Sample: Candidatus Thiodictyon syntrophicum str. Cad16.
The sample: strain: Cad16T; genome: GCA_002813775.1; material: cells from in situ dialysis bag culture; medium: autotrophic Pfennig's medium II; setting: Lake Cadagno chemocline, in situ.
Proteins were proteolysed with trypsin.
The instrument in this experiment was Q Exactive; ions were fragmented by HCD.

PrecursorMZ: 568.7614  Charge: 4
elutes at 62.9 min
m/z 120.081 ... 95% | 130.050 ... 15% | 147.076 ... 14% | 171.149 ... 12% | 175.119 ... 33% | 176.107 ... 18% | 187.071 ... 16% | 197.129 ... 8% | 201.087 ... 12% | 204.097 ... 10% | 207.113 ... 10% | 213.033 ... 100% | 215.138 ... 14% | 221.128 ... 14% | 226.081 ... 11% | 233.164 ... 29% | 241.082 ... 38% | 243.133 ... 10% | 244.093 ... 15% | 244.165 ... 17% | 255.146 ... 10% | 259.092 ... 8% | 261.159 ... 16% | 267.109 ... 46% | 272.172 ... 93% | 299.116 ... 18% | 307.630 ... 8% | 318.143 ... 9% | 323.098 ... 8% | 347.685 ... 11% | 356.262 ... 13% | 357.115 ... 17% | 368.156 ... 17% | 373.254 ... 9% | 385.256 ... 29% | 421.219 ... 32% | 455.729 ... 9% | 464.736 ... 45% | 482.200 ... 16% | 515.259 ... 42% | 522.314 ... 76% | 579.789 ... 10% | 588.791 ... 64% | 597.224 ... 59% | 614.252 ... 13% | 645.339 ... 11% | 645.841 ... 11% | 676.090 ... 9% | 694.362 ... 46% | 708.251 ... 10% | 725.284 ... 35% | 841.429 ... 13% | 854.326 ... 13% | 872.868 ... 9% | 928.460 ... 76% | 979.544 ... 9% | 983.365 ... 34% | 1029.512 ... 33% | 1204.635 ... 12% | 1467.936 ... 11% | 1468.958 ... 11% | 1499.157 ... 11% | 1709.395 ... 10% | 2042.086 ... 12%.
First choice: HETNDQEELFTSFGDHLPR (99%)
Molecular formula: C98H142N28O35
Precursor error: -1.2 ppm
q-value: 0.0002
From protein: Phosphoenolpyruvate carboxykinase [GTP] (pckG, A0A2K8UD43)
Location: 574-592
Neutral mass: 2271.016 Da
Residues the ladder does not order: H1-E2, G14-D15
Annotated peaks:
120.081 → imm F
175.119 → y1
215.138 → internal EL-28
233.164 → internal LF-28
241.082 → internal EE-18
243.133 → internal EL
244.093 → internal DQ
255.146 → y2-17
259.092 → internal EE
261.159 → internal LF
267.109 → b2
272.172 → y2
299.116 → b5(2+)
347.685 → y6(2+)
368.156 → b3
385.256 → y3
421.219 → y7(2+)
455.729 → y8-18(2+)
464.736 → y8(2+)
482.200 → b4
515.259 → y9(2+)
522.314 → y4
579.789 → y10-18(2+)
588.791 → y10(2+)
597.224 → b5
645.339 → y11(2+)
645.841 → y11(2+) M+1
694.362 → y6
708.251 → b6-17
725.284 → b6
841.429 → y7
854.326 → b7
928.460 → y8
983.365 → b8
1029.512 → y9